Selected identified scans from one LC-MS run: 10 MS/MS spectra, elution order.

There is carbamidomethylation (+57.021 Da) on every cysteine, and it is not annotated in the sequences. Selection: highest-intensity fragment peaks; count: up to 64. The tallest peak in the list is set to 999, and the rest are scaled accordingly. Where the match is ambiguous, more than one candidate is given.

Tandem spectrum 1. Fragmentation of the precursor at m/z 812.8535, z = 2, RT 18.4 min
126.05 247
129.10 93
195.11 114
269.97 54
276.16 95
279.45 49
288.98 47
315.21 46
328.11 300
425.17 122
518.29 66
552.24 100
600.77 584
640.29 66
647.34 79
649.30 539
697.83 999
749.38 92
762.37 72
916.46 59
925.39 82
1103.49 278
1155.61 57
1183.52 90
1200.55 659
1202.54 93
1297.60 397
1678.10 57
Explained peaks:
m/z 276.16: y2+
m/z 518.29: y4+
m/z 647.34: y5+
m/z 762.37: y6+
m/z 1103.49: y9+
m/z 552.24: y9++
m/z 1200.55: y10+
m/z 600.77: y10++
m/z 1297.60: y11+
m/z 649.30: y11++
m/z 697.83: y12++
m/z 328.11: b3+
m/z 425.17: b4+
m/z 129.10: y1-H2O+
m/z 1183.52: y10-NH3+
m/z 640.29: y11-H2O++
m/z 195.11: int. PP
Match: DDPPPPEDDENKEK
Reliability: 0.99
Formula: C67H101N17O30
Error: +1.5 ppm
Explained intensity: 84%
Cleavages seen: 8 of 13

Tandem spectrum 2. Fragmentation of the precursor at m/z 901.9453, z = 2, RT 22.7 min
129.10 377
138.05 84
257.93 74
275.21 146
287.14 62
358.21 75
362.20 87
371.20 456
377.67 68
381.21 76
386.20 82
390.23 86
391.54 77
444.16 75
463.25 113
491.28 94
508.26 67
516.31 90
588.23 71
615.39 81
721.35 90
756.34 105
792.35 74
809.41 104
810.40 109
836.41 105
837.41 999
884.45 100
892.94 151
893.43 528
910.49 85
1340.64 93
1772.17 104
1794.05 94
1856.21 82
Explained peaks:
m/z 362.20: y3+
m/z 463.25: y4+
m/z 836.41: y7+
m/z 371.20: b3+
m/z 508.26: b4+
m/z 809.41: b7+
m/z 910.49: b8+
m/z 1340.64: b12+
m/z 721.35: b13++
m/z 129.10: y1-H2O+
m/z 756.34: b14-NH3++
m/z 892.94: precursor-H2O++
m/z 893.43: precursor-NH3++
Match: RVDHTTVTGNMQTSQK
Reliability: 0.90
Formula: C72H123N25O27S
Error: +1.1 ppm
Explained intensity: 46%
Cleavages seen: 7 of 15

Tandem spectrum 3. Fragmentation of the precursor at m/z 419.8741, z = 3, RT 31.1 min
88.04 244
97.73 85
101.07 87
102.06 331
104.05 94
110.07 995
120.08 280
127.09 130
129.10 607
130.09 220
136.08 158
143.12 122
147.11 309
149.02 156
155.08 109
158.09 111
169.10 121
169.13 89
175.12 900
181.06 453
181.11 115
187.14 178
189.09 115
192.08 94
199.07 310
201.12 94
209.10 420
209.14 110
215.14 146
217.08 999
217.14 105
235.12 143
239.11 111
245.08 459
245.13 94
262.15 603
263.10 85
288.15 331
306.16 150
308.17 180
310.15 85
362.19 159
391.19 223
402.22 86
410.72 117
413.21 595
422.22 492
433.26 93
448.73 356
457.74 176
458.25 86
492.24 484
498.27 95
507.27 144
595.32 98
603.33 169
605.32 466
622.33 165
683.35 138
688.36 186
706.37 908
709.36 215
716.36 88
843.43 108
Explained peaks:
m/z 175.12: y1+
m/z 262.15: y2+
m/z 391.19: y3+
m/z 492.24: y4+
m/z 605.32: y5+
m/z 706.37: y6+
m/z 843.43: y7+
m/z 422.22: y7++
m/z 457.74: y8++
m/z 507.27: y9++
m/z 245.08: b2+
m/z 158.09: y1-NH3+
m/z 245.13: y2-NH3+
m/z 688.36: y6-H2O+
m/z 413.21: y7-H2O++
m/z 448.73: y8-H2O++
m/z 498.27: y9-H2O++
m/z 88.04: a1+
m/z 217.08: a2+
m/z 181.11: int. AH-CO
m/z 187.14: int. TL-CO
m/z 209.10: int. AH
m/z 215.14: int. TL
m/z 239.11: int. HT
m/z 308.17: int. VAH
m/z 310.15: int. AHT
m/z 102.06: immonium E
m/z 110.07: immonium H
Match: DEVAHTLTESR
Reliability: 0.99
Formula: C51H84N16O21
Error: +0.6 ppm
Explained intensity: 63%
Cleavages seen: 9 of 10

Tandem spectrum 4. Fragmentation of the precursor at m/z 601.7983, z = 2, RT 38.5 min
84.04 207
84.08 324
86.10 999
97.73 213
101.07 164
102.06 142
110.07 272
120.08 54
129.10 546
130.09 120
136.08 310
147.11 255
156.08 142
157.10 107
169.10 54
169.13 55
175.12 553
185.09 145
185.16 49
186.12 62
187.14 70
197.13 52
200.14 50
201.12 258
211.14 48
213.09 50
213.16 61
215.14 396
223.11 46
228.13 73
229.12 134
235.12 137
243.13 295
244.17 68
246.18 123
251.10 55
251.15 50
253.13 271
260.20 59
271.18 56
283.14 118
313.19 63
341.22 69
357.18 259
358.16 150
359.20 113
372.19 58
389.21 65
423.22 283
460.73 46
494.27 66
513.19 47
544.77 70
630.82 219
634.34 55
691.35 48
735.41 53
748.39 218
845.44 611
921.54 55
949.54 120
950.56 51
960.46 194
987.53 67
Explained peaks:
m/z 147.11: y1+
m/z 634.34: y6+
m/z 691.35: y7+
m/z 845.44: y9+
m/z 423.22: y9++
m/z 960.46: y10+
m/z 243.13: b2+
m/z 358.16: b3+
m/z 129.10: y1-H2O+
m/z 130.09: y1-NH3+
m/z 215.14: a2+
m/z 228.13: int. GGL
m/z 357.18: int. GGLE
m/z 84.04: immonium E-H2O
m/z 84.08: immonium K-NH3
m/z 86.10: immonium L/I
m/z 102.06: immonium E
Match: LEDPGGLEGSTK
Reliability: 0.99
Formula: C50H83N13O21
Error: -0.5 ppm
Explained intensity: 48%
Cleavages seen: 5 of 11

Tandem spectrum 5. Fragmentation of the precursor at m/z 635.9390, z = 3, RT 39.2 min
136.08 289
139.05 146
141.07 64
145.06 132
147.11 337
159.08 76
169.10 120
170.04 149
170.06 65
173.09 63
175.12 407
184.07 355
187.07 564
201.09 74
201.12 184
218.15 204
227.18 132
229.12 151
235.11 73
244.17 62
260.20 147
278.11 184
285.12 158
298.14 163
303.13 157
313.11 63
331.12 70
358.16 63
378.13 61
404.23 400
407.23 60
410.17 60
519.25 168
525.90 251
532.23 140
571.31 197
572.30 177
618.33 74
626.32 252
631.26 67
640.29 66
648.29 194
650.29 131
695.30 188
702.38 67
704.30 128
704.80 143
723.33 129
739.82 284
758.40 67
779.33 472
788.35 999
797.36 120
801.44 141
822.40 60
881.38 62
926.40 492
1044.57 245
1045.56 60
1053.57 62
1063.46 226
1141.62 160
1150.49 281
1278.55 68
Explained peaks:
m/z 175.12: y1+
m/z 404.23: y4+
m/z 519.25: y5+
m/z 648.29: y6+
m/z 779.33: y7+
m/z 926.40: y8+
m/z 1063.46: y9+
m/z 532.23: y9++
m/z 1150.49: y10+
m/z 1278.55: y11+
m/z 704.30: y12++
m/z 739.82: y13++
m/z 788.35: y14++
m/z 881.38: y16++
m/z 145.06: b2+
m/z 331.12: b4+
m/z 631.26: y6-NH3+
m/z 695.30: y12-H2O++
m/z 184.07: b3-H2O+
m/z 313.11: b4-H2O+
m/z 410.17: b5-H2O+
m/z 303.13: a4+
m/z 141.07: int. GT-H2O
m/z 159.08: int. GT
m/z 169.10: int. PA
m/z 173.09: int. TA
m/z 187.07: int. GE
m/z 201.09: int. AE
m/z 298.14: int. EPA
m/z 650.29: int. PAEQSH
m/z 704.80: y12++ 13C
Match: GSGEPAEQSHFMEDGTAR
Reliability: 0.99
Formula: C77H116N24O31S
Error: -0.4 ppm
Explained intensity: 60%
Cleavages seen: 13 of 17

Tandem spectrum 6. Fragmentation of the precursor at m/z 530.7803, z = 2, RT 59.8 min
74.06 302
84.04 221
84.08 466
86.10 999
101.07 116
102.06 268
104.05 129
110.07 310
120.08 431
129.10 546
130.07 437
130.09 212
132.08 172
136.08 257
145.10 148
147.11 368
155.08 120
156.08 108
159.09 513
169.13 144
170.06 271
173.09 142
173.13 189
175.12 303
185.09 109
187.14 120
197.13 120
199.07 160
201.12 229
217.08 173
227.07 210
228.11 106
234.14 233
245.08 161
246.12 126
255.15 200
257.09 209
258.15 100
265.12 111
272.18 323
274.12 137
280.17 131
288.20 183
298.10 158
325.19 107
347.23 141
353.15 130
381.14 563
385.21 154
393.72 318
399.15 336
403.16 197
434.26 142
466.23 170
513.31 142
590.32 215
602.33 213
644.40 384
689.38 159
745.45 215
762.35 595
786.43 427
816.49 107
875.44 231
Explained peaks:
m/z 147.11: y1+
m/z 234.14: y2+
m/z 347.23: y3+
m/z 434.26: y4+
m/z 644.40: y6+
m/z 745.45: y7+
m/z 816.49: y8+
m/z 245.08: b2+
m/z 129.10: y1-H2O+
m/z 130.09: y1-NH3+
m/z 513.31: y5-H2O+
m/z 227.07: b2-H2O+
m/z 298.10: b3-H2O+
m/z 399.15: b4-H2O+
m/z 102.06: a1+
m/z 217.08: a2+
m/z 385.21: int. PSLS
m/z 74.06: immonium T
m/z 84.04: immonium E-H2O
m/z 84.08: immonium K-NH3
m/z 86.10: immonium L/I
Match: EDATLPSLSK
Reliability: 0.99
Formula: C45H77N11O18
Error: +1.2 ppm
Explained intensity: 39%
Cleavages seen: 7 of 9

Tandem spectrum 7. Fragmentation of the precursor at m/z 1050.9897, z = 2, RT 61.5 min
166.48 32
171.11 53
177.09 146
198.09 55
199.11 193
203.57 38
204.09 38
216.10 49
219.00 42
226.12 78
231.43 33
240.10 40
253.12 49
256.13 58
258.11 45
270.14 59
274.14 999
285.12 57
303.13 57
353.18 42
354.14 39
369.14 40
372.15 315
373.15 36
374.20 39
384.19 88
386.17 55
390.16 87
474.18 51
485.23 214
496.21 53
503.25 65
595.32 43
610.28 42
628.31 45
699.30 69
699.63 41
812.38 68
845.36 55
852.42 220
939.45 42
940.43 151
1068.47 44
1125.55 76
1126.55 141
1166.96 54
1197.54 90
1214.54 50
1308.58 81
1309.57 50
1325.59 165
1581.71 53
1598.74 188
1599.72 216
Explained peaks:
m/z 177.09: y2+
m/z 274.14: y3+
m/z 1125.55: y10+
m/z 1598.74: y15+
m/z 303.13: b3+
m/z 390.16: b4+
m/z 503.25: b5+
m/z 256.13: y3-H2O+
m/z 384.19: y4-H2O+
m/z 1581.71: y15-NH3+
m/z 285.12: b3-H2O+
m/z 372.15: b4-H2O+
m/z 485.23: b5-H2O+
m/z 171.11: int. PT-CO
m/z 198.09: int. SQ-H2O
m/z 199.11: int. PT
m/z 216.10: int. SQ
m/z 226.12: int. PQ
m/z 240.10: int. QE-H2O
m/z 258.11: int. QE
m/z 386.17: int. QQE
m/z 474.18: int. PSDSS
m/z 595.32: int. PQLQQ
Match: SSQSLPSDSSPQLQQEQPTG
Reliability: 0.90
Formula: C85H137N25O37
Error: +2.0 ppm
Explained intensity: 59%
Cleavages seen: 6 of 19

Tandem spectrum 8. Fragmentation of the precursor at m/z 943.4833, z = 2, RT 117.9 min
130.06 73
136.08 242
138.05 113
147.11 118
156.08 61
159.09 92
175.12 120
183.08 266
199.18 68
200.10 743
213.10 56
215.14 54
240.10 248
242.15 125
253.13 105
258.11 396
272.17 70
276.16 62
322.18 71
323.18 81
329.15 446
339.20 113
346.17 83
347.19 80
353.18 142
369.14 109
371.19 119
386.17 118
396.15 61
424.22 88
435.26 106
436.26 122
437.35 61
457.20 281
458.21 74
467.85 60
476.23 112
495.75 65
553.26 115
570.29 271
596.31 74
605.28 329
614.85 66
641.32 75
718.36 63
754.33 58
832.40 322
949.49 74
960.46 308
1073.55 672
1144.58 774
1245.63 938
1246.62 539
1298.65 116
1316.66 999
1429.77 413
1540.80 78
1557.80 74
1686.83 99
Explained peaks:
m/z 147.11: y1+
m/z 276.16: y2+
m/z 347.19: y3+
m/z 476.23: y4+
m/z 605.28: y5+
m/z 718.36: y6+
m/z 832.40: y7+
m/z 960.46: y8+
m/z 1073.55: y9+
m/z 1144.58: y10+
m/z 1245.63: y11+
m/z 1316.66: y12+
m/z 1429.77: y13+
m/z 1557.80: y14+
m/z 1686.83: y15+
m/z 200.10: b2+
m/z 329.15: b3+
m/z 457.20: b4+
m/z 570.29: b5+
m/z 641.32: b6+
m/z 1298.65: y12-H2O+
m/z 1540.80: y14-NH3+
m/z 183.08: b2-NH3+
m/z 553.26: b5-NH3+
m/z 240.10: int. QE-H2O
m/z 242.15: int. QL
m/z 258.11: int. QE
m/z 353.18: int. EQL-H2O
m/z 371.19: int. EQL
m/z 386.17: int. QEQ
Match: AQEQLATALQNLEEAEK
Reliability: 0.99
Formula: C79H132N22O31
Error: +4.9 ppm
Explained intensity: 75%
Cleavages seen: 15 of 16

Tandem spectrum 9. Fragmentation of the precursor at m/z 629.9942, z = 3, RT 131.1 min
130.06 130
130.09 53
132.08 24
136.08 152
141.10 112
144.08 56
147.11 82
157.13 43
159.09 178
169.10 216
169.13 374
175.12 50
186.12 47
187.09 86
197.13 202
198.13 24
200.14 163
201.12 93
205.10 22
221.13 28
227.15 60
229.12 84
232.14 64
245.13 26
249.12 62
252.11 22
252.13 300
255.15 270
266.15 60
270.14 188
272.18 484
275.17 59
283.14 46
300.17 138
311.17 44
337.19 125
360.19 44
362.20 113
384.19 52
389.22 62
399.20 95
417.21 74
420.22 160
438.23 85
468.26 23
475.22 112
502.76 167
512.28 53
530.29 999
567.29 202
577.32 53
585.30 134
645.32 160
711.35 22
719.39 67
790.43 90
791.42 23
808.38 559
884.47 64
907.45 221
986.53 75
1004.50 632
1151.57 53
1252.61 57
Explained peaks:
m/z 147.11: y1+
m/z 275.17: y3+
m/z 362.20: y4+
m/z 530.29: y6+
m/z 645.32: y7+
m/z 808.38: y8+
m/z 907.45: y9+
m/z 1004.50: y10+
m/z 502.76: y10++
m/z 1151.57: y11+
m/z 1252.61: y12+
m/z 300.17: b2+
m/z 468.26: b4+
m/z 884.47: b8+
m/z 130.09: y1-NH3+
m/z 201.12: y2-NH3+
m/z 512.28: y6-H2O+
m/z 719.39: b7-H2O+
m/z 272.18: a2+
m/z 141.10: int. PA-CO
m/z 169.10: int. PA
m/z 169.13: int. PV-CO
m/z 197.13: int. PV
m/z 221.13: int. TF-CO
m/z 245.13: int. FP
m/z 249.12: int. TF
m/z 252.13: int. PAT-H2O
m/z 266.15: int. PAP
m/z 270.14: int. PAT
m/z 337.19: int. PAPA
m/z 360.19: int. PVY
m/z 384.19: int. PASGA
m/z 417.21: int. PATF
m/z 438.23: int. PAPAT
m/z 475.22: int. PVYD
m/z 585.30: int. PAPATF
m/z 136.08: immonium Y
m/z 159.09: immonium W
m/z 198.13: int. PV 13C
Match: WLPAPATFPVYDPASGAK
Reliability: 0.99
Formula: C91H130N20O24
Error: +2.2 ppm
Explained intensity: 77%
Cleavages seen: 12 of 17

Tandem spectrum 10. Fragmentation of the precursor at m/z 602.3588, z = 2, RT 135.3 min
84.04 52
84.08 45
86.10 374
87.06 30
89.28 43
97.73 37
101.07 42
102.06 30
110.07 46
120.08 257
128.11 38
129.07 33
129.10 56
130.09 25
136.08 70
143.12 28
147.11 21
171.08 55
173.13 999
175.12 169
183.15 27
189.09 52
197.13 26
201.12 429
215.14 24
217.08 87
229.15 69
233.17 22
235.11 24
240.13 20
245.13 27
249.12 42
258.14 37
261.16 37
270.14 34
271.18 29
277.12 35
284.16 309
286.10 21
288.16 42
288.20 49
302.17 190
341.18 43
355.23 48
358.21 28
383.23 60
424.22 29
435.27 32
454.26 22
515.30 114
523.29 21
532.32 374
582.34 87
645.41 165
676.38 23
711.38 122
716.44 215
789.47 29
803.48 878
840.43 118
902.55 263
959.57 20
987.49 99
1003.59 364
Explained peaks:
m/z 175.12: y1+
m/z 288.20: y2+
m/z 435.27: y3+
m/z 532.32: y4+
m/z 645.41: y5+
m/z 716.44: y6+
m/z 803.48: y7+
m/z 902.55: y8+
m/z 1003.59: y9+
m/z 201.12: b2+
m/z 302.17: b3+
m/z 271.18: y2-NH3+
m/z 515.30: y4-NH3+
m/z 284.16: b3-H2O+
m/z 383.23: b4-H2O+
m/z 173.13: a2+
m/z 197.13: int. IT-H2O
m/z 215.14: int. IT
m/z 233.17: int. FL-CO
m/z 240.13: int. VSA-H2O
m/z 245.13: int. PF
m/z 258.14: int. VSA
m/z 261.16: int. FL
m/z 270.14: int. TVS-H2O
m/z 288.16: int. TVS
m/z 358.21: int. LPF
m/z 86.10: immonium L/I
m/z 120.08: immonium F
Match: SITVSALPFLR
Reliability: 0.99
Formula: C56H94N14O15
Error: +0.6 ppm
Explained intensity: 77%
Cleavages seen: 9 of 10

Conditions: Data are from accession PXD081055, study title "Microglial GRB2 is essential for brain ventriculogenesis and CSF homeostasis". Biological source: Mus musculus. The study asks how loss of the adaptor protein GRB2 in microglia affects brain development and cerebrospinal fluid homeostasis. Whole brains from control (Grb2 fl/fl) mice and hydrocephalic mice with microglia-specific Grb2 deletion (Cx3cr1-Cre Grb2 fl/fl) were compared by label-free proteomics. Peptides were generated by digestion with trypsin. Instrument = Q Exactive Plus; fragmentation = HCD.